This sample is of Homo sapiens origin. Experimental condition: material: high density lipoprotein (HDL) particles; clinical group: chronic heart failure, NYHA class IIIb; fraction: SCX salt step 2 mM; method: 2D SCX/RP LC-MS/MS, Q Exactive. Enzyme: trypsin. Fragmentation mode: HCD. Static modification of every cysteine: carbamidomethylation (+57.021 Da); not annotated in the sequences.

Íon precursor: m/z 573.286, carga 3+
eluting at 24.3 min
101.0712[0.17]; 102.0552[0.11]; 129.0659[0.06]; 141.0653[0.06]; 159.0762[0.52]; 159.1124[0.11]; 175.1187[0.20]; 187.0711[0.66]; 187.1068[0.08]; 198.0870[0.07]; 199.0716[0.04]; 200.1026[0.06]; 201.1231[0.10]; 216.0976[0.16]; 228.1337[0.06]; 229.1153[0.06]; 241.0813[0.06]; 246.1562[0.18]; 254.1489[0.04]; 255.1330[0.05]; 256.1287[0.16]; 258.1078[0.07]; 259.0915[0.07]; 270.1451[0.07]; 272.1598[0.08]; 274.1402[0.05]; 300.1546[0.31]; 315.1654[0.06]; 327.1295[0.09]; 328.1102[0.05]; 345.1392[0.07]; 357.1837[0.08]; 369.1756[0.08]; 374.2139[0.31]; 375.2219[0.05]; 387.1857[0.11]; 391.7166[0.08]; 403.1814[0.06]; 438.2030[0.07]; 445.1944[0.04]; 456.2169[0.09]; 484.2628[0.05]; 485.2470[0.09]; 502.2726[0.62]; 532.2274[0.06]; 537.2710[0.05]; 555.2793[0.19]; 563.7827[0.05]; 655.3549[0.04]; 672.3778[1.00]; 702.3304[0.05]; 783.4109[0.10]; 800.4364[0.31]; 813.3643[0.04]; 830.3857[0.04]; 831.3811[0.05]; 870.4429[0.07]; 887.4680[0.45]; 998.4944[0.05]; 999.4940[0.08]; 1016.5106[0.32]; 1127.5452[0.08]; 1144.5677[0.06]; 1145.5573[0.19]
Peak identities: {"y1 +R": 175.1187, "y2 +A": 246.1562, "y3 +Q": 374.2139, "y4 +Q": 502.2726, "y6 +VA": 672.3778, "y7 +Q": 800.4364, "y8 +S": 887.4680, "y9 +E": 1016.5106, "y10 +Q(+0.98)": 1145.5573, "b2 +DA": 187.0711, "b3 +L": 300.1546, "b4 +S": 387.1857, "b7 +SVQ(+0.98)": 702.3304, "y3-NH3": 357.1837, "y4-H2O": 484.2628, "y4-NH3": 485.2470, "y6-NH3": 655.3549, "y7-NH3": 783.4109, "y8-NH3": 870.4429, "y9-H2O": 998.4944, "y10-H2O": 1127.5452, "b4-H2O": 369.1756, "b6-H2O": 555.2793, "b8-H2O": 813.3643, "a2": 159.0762, "a3": 272.1598, "SV-CO internal": 159.1124, "SV internal": 187.1068, "SQ-H2O internal": 198.0870, "AQ internal": 200.1026, "LS internal": 201.1231, "SQ internal": 216.0976, "QV internal": 228.1337, "Q(+0.98)E-H2O internal": 241.0813, "SSV-H2O internal": 256.1287, "Q(+0.98)E internal": 259.0915, "SSV internal": 274.1402, "SQV internal": 315.1654, "ESQ-H2O internal": 327.1295, "ESQ internal": 345.1392, "SSVQ(+0.98) internal": 403.1814, "SVQ(+0.98)E internal": 445.1944, "immonium Q": 101.0712, "immonium E": 102.0552}
Sequence: DALSSVQ(+0.98)ESQVAQQAR (confidence 80%) or DALSSVQESQVAQQAR selected as M+1 (confidence 20%)
Precursor neutral mass: 1716.836 Da